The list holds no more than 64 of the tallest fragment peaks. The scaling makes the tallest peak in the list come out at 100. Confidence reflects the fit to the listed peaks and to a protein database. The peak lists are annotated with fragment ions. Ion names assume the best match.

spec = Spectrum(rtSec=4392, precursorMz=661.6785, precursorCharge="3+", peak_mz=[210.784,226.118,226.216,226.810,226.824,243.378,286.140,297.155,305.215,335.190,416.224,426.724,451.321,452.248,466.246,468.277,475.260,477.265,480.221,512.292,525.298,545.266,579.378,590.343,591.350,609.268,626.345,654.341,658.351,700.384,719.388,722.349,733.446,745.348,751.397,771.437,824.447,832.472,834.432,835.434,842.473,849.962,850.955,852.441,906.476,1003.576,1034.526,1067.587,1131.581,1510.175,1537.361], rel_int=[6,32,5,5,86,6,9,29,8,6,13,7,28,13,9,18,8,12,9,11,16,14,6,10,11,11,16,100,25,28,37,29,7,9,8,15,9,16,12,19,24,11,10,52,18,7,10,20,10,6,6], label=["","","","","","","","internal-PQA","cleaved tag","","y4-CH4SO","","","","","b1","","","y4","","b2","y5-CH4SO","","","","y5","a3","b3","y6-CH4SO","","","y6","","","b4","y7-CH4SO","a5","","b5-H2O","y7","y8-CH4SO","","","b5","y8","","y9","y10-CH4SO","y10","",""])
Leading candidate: [TMTpro]-YGEPTPQALLESAM[Oxidation]R
Estimated confidence: almost certain
Modifications: a TMTpro tag on the N-terminus and oxidation on M14 | Theoretical neutral mass: 1982.0104 Da | Mass error: +1.7 ppm | Matched intensity: 55% | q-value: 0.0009 | Precursor neutral mass: 1982.014 Da | Order not shown by the fragments: S12-R15
Apparently also in the isolation window: [TMTpro]-DGIELLGLEPENK[TMTpro]DIHSR, charge 4, m/z 661.62; its peaks: b2 at 477.27, y4 at 512.29, b3 at 590.34, b4 at 719.39, b5 at 832.47

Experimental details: Protease used: trypsin. Run on Orbitrap Fusion Lumos.